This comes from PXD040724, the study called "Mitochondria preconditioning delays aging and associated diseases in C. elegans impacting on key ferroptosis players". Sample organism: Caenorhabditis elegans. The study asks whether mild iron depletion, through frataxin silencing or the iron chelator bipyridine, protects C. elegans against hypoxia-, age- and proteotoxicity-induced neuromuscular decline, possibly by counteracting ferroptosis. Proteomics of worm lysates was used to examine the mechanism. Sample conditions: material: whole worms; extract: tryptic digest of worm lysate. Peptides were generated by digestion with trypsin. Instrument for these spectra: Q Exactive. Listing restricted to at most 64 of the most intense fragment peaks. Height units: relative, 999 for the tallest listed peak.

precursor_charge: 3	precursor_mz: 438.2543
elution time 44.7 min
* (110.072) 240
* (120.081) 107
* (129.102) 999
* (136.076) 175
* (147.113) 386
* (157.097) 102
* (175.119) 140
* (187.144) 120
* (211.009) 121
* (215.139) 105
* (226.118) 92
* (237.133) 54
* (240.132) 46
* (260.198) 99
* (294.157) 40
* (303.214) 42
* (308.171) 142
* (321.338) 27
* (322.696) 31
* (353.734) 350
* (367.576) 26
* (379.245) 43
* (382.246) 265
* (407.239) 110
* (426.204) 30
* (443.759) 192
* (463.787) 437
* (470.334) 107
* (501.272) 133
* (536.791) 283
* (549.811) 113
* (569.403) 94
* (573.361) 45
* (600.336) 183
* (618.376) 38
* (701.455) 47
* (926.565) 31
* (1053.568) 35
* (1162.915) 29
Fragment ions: y1-H2O = 129.102 | y8++ = 463.787 | y1 = 147.113 | y11++ = 600.336 | a2 = 187.144 | y10++ = 549.811 | b2 = 215.139 | y6 = 701.455 | y5 = 573.361 | y8 = 926.565
Peptide candidates: {"ITGDPQKIELAK": "98%"}
Mods: none
Mass error: +1.0 ppm
Share of listed intensity explained: 44%
Backbone bonds with an ion: 6 of 11
From protein: K Homology domain-containing protein (fubl-1, Q17936)
Species: Caenorhabditis elegans
Observed mass: 1311.741 Da
Probably co-isolated: LGHVPILK/2 at m/z 438.79, with y2 = 260.198 | b3 = 308.171 | b4 = 407.239 | y4 = 470.334 | y5 = 569.403